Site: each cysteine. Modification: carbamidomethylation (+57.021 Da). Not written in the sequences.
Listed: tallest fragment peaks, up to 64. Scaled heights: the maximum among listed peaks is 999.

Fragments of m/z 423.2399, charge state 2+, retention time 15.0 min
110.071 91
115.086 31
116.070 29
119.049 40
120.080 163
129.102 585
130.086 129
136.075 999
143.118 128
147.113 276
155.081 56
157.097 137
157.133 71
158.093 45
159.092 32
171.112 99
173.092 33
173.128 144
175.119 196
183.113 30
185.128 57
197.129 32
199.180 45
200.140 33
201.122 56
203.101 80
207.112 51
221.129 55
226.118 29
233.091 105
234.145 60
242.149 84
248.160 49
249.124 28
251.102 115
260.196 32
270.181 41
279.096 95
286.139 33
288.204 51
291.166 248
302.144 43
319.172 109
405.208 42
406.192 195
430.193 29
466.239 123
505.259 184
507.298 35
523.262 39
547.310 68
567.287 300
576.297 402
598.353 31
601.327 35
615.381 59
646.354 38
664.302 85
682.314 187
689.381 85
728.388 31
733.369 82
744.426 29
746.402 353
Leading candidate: VGIAVDGSK
Estimated confidence: confident
Next best: n/a
Bond coverage: 8 of 8; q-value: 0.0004; Observed mass: 844.465 Da; Order not shown by the fragments: none
Peak annotations: 129.102 = a2 | 576.297 = y6 | 746.402 = y8 | 147.113 = y1 | 291.166 = y3 | 406.192 = y4 | 505.259 = y5 | 157.097 = b2 | 130.086 = y1-NH3 | 689.381 = y7 | 242.149 = internal GIA | 234.145 = y2 | 270.181 = b3 | 286.139 = internal AVD | 728.388 = y8-H2O

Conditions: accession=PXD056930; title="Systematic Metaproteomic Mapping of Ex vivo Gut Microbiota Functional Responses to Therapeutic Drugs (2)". The sample: organism: human gut metagenome; material: feces (ex vivo cultured gut microbiota). Peptides were produced with trypsin as the protease. Precursors were fragmented using HCD; instrument: Orbitrap Exploris 480.